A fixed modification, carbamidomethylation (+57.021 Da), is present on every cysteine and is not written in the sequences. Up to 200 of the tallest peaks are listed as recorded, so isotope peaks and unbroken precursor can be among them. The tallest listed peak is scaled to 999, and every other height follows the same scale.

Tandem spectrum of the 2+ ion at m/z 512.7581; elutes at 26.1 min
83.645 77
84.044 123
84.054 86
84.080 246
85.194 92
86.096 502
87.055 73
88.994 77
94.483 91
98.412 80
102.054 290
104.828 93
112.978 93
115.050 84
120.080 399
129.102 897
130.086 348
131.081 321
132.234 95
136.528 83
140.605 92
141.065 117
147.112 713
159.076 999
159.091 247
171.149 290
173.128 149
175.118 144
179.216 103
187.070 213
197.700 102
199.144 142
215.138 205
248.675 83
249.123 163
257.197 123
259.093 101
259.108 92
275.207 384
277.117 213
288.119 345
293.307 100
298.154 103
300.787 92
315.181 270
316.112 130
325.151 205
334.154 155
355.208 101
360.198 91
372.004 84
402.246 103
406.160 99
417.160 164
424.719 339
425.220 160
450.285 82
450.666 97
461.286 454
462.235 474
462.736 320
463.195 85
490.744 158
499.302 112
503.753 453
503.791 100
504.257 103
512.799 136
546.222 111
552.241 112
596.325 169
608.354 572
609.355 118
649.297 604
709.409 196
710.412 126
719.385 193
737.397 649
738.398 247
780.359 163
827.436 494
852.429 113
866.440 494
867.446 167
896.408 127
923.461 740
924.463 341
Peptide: TGEEFWKK
Confidence: almost certain, 99%
Close rivals: none found
Mass error: -0.9 ppm
Cleavages seen: 7 of 7
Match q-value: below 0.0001
Observed mass: 1023.502 Da
Order not shown by the fragments: none
Fragment assignments:
y1	147.11
y2	275.21
y3	461.29
y4	608.35
y5	737.40
y6	866.44
y7	923.46
y7++	462.24
b2	159.08
b3	288.12
b4	417.16
y1-H2O	129.10
y1-NH3	130.09
y2-H2O	257.20
y5-H2O	719.39
y5-H2O++	360.20
y6-H2O++	424.72
b2-H2O	141.07
b5-H2O	546.22
a2	131.08
prec-H2O++	503.75
internal GE	187.07
internal EF-CO	249.12
internal EE	259.09
internal EF-H2O	259.11
internal EF	277.12
internal WK	315.18
internal GEE	316.11
internal FW	334.15
internal EEF	406.16
internal EFW	463.20
imm(E-H2O)	84.04
imm(K-NH3)	84.08
imm(E)	102.05
imm(F)	120.08
imm(W)	159.09
y6-H2O++ isotope	425.22
y7++ isotope	462.74
prec-H2O++ isotope	504.26
y4 isotope	609.36
y5 isotope	738.40
y6 isotope	867.45
y7 isotope	924.46

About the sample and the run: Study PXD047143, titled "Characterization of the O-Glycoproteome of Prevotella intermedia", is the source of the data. The sample under study is from Prevotella intermedia ATCC 25611 = DSM 20706. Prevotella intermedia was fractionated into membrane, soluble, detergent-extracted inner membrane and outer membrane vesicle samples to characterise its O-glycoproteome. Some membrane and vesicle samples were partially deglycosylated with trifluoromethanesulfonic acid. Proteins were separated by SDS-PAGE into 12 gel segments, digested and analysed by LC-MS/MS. The sample: strain: ATCC 25611. The proteins were cleaved with trypsin. Run on Orbitrap Fusion Lumos.